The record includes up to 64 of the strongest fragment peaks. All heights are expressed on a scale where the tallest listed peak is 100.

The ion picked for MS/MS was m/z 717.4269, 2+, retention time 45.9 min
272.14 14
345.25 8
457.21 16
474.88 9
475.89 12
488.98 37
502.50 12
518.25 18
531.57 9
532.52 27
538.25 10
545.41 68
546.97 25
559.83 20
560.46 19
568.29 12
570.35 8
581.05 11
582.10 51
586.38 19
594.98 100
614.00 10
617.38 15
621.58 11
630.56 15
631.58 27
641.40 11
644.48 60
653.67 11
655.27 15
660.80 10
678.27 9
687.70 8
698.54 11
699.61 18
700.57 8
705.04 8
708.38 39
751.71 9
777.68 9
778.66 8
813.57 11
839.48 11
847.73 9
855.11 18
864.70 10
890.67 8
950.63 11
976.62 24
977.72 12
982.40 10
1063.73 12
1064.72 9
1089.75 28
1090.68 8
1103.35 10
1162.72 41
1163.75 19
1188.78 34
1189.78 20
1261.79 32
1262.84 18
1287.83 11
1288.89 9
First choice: no reliable match

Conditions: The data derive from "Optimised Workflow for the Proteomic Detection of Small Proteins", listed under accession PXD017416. Sampled organism(s): Bacillus subtilis subsp. subtilis str. 168. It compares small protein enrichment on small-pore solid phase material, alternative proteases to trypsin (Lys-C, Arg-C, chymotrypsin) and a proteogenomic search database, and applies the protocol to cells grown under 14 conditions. Sample details: strain: 168 trp+; material: cells (intracellular proteins); extract: Lys-C digest; method: LTQ Orbitrap Elite, CID. Cleaved with trypsin. Fragmented using CID. Fragments were measured at unit resolution, so match them within 0.5 m/z.